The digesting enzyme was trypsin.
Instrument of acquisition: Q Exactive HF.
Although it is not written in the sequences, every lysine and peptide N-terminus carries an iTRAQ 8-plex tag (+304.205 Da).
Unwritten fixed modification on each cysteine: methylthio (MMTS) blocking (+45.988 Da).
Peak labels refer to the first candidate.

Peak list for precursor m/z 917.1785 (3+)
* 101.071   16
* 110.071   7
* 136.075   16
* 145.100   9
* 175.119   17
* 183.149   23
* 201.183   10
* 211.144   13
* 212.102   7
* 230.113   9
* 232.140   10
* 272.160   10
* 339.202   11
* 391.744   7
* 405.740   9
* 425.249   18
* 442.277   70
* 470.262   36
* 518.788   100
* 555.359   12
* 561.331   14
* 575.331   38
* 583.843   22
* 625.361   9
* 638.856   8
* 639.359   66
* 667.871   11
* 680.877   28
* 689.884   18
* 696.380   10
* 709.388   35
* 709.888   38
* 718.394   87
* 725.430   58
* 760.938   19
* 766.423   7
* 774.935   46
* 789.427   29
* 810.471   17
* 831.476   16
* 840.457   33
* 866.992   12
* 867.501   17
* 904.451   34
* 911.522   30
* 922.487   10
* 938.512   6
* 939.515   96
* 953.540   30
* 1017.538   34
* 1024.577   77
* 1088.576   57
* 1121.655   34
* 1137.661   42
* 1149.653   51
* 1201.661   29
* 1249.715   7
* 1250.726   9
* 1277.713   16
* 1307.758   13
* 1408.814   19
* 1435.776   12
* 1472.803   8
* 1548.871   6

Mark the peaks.
101.071 is imm. Q | 136.075 is imm. Y | 175.119 is y1 | 183.149 is PL-CO internal | 211.144 is PL internal | 212.102 is QT-H2O internal | 230.113 is QT internal | 232.140 is y2 | 272.160 is TGL internal | 339.202 is PLQ internal | 405.740 is b4++ | 425.249 is y4-NH3 | 442.277 is y4 | 470.262 is b5++ | 518.788 is b6++ | 555.359 is y5 | 575.331 is b7++ | 639.359 is b8++ | 680.877 is b9-H2O++ | 689.884 is b9++ | 709.388 is b10-H2O++ | 709.888 is b10-H2O++ M+1 | 718.394 is b10++ | 725.430 is y7-CH4SO | 766.423 is b11-NH3++ | 774.935 is b11++ | 789.427 is y7 | 810.471 is b4 | 831.476 is b12++ | 840.457 is y8-CH4SO | 866.992 is b13++ | 867.501 is b13++ M+1 | 904.451 is y8 | 911.522 is a5 | 922.487 is b5-NH3 | 939.515 is b5 | 953.540 is y9-CH4SO | 1017.538 is y9 | 1024.577 is b16++ | 1088.576 is y10 | 1121.655 is a7 | 1137.661 is y11-CH4SO | 1149.653 is b7 | 1201.661 is y11 | 1249.715 is a8 | 1250.726 is a8 M+1 | 1277.713 is b8 | 1307.758 is y13-CH4SO | 1408.814 is y14-CH4SO | 1435.776 is b10 | 1472.803 is y14 | 1548.871 is b11

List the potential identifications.
RSVYEPLQTGLIAIDSM(ox)IPIGR
ID confidence: very high
Other possibilities: none in contention